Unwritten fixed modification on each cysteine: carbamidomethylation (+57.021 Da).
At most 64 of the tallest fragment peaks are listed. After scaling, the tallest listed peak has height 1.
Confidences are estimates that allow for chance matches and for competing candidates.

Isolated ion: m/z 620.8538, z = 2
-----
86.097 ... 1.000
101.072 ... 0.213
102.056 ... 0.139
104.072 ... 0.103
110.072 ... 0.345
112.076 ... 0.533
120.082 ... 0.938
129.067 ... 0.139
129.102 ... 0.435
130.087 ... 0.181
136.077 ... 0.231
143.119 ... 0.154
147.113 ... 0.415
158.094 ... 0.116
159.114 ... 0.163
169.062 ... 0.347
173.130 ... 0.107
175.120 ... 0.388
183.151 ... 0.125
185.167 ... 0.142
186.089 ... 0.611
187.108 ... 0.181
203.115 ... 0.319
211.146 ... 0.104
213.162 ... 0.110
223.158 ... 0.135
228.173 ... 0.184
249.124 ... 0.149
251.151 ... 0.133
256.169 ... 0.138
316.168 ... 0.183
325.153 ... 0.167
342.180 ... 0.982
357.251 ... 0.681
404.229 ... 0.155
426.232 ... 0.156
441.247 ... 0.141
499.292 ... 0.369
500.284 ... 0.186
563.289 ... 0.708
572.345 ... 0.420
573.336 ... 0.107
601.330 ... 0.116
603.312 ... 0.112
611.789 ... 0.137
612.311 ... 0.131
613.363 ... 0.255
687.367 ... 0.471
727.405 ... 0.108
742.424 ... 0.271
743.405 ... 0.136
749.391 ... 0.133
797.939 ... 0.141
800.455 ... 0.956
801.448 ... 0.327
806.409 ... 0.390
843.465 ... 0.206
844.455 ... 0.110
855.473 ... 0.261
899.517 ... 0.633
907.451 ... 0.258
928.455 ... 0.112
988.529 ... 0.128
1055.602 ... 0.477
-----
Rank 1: GQK(fo)VLDSGAPIK, 90%
Formula: C54H93N15O18; Calculated mass: 1239.6823 Da; Explained intensity: 50%; Cleavages seen: 7 of 11; Source protein: ATP synthase F(1) complex subunit beta, mitochondrial (ATP5F1B, P06576); Organism: Homo sapiens; Observed mass: 1239.693 Da; Order not fixed by the main ion series: G1-Q2, S7-A9, P10-I11
Assignments:
m/z 86.10: imm(L/I)
m/z 101.07: imm(Q)
m/z 129.07: internal GA
m/z 129.10: y1-18
m/z 130.09: y1-17
m/z 147.11: y1
m/z 158.09: a2
m/z 169.06: b2-17
m/z 183.15: internal PI-28
m/z 185.17: internal VL-28
m/z 186.09: b2
m/z 211.15: internal PI
m/z 213.16: internal VL
m/z 228.17: internal K(fo)V-28
m/z 256.17: internal K(fo)V
m/z 325.15: b3-17
m/z 342.18: b3
m/z 357.25: y3
m/z 441.25: b4
m/z 572.35: y6
m/z 687.37: y7
m/z 800.46: y8
m/z 899.52: y9
m/z 1055.60: y10

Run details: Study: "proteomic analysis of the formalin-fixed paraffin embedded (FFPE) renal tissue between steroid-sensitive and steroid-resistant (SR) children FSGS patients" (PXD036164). The sample derives from Homo sapiens. Sample conditions: material: kidney biopsy, formalin-fixed paraffin-embedded; clinical group: focal segmental glomerulosclerosis (children). Enzymatic digestion was performed using trypsin. Fragmentation: HCD; instrument: Q Exactive HF.